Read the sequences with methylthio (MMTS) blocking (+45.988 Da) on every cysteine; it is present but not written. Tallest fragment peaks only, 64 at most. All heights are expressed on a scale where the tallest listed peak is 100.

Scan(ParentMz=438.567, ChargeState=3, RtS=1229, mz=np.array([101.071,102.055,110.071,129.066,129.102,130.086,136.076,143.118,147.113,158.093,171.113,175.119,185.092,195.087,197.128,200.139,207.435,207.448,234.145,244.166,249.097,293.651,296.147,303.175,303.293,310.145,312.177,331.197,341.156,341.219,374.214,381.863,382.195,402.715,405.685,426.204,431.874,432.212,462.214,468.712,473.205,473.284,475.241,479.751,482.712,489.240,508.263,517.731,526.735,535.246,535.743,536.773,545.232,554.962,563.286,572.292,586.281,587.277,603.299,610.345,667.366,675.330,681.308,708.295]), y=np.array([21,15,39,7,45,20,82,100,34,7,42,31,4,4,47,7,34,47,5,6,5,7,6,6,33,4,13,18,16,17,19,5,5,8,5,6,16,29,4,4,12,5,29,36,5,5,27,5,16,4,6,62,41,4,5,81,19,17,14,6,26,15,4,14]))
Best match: GLAGGPGHGHVAAGR
Confidence: 0.99
Modified residues: none; Monoisotopic mass: 1312.6749 Da; Matched intensity: 39%; Bonds covered: 11 of 14; From protein: Scaffold attachment factor B2 (Safb2, Q80YR5); Species: Mus musculus; Stretches of unproven order: G1-L2, P6-G7, A13-G14
Peak identities: 143.118: a2, 572.292: y13 2+, 536.773: y12 2+, 171.113: b2, 110.071: H immonium, 479.751: y10 2+, 175.119: y1, 508.263: y11 2+, 667.366: y7, 374.214: y4, 402.715: y8 2+, 158.093: y1-NH3, 610.345: y6, 303.175: y3, 382.195: y13 3+ iso1, 381.863: y13 3+, 473.284: y5

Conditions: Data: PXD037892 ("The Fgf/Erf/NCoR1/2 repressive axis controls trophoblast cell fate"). Source species: Mus musculus. Sample conditions: strain: TSGFP trophoblast stem cell line; material: trophoblast stem cells; genotype: Tbl1x-3xFlag overexpression; treatment: PD0325901; dose: 3 µM; extract: anti-FLAG co-immunoprecipitation of nuclear extract, on-bead digest; method: Q Exactive HF. Enzymatic digestion was performed using trypsin. Which fragmentation method? HCD.